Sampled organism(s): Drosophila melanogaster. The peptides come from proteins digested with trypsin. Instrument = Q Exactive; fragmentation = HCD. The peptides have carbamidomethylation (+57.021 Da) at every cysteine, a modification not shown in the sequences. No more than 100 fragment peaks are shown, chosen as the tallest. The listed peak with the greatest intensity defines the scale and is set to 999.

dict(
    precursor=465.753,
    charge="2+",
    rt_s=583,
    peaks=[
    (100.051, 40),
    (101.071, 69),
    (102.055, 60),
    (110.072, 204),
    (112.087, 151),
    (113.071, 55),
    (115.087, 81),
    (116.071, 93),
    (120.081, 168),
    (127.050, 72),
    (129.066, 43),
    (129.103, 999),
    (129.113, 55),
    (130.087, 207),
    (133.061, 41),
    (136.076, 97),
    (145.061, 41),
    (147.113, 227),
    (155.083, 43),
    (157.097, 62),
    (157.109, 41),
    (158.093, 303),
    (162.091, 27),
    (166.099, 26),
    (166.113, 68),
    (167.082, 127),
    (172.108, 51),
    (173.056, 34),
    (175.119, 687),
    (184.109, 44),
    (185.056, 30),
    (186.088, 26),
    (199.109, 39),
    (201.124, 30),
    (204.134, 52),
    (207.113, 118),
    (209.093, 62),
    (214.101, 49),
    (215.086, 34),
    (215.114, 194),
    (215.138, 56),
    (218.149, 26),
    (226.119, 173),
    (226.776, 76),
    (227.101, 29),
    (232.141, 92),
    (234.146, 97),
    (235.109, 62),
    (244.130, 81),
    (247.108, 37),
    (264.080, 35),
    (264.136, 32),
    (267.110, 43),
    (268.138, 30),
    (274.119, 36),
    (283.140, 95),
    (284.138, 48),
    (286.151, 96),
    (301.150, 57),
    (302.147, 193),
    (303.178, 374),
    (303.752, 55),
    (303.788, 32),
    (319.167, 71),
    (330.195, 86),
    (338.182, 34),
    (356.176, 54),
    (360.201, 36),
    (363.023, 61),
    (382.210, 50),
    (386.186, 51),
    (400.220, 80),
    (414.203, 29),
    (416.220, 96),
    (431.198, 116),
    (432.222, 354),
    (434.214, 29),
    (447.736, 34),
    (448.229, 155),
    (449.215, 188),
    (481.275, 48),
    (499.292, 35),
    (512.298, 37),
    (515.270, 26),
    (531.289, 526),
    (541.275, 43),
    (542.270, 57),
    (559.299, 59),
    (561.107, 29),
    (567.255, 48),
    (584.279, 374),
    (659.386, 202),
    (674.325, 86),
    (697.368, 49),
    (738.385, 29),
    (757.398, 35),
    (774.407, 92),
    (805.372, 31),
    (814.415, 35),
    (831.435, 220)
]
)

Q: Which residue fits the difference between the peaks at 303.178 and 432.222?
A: The match is glutamate (E): gap 129.044, residue mass 129.043.

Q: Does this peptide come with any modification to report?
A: No, none to report.

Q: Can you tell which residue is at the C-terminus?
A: Arginine, symbol R.

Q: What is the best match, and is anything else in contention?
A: VGDKVEQR
Match probability: 0.99
Lower-ranked matches: n/a

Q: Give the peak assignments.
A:
129.103 → a2
175.119 → y1
531.289 → y4
303.178 → y2
432.222 → y3
158.093 → y1-NH3
831.435 → y7
659.386 → y5
112.087 → R-NH3 immonium
416.220 → y7++
286.151 → y2-NH3
774.407 → y6
330.195 → y5++
244.130 → a3
400.220 → b4
101.071 → Q immonium
157.097 → b2
102.055 → E immonium
301.150 → int GDK
129.113 → R immonium
382.210 → b4-H2O
481.275 → b5-H2O
157.109 → y1-H2O
145.061 → int GD-CO
814.415 → y7-NH3
499.292 → b5
173.056 → int GD
738.385 → b7-H2O

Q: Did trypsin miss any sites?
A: Cleavage did not occur after K4; the total is 1.